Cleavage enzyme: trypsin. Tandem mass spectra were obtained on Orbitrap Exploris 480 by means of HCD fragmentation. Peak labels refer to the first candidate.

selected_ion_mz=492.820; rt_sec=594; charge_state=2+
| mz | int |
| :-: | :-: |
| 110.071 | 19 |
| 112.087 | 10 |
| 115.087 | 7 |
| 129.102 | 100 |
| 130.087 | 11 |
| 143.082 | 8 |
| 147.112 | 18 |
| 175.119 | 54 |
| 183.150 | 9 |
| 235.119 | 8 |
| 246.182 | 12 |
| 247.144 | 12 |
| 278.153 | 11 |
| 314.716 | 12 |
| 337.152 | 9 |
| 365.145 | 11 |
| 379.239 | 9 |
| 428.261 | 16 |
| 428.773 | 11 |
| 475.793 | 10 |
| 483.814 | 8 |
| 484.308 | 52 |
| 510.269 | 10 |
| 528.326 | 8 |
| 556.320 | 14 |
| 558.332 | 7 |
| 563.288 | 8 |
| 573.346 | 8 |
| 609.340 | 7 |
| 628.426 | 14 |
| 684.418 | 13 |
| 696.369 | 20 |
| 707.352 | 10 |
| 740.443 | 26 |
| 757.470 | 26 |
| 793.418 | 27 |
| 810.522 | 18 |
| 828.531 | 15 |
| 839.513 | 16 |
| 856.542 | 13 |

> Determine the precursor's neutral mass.
The calculation (m/z − 1.00728) × 2 returns 983.625 Da.

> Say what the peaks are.
112.09 imm R-NH3; 175.12 y1; 314.72 y5²⁺; 379.24 y6²⁺; 428.77 y7²⁺; 483.81 parent-H2O²⁺; 484.31 parent-NH3²⁺; 628.43 y5; 740.44 y6-NH3; 757.47 y6; 810.52 b7; 839.51 y7-NH3; 856.54 y7

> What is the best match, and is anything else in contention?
{"KVEALIRR": "99%"}

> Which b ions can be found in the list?
b7.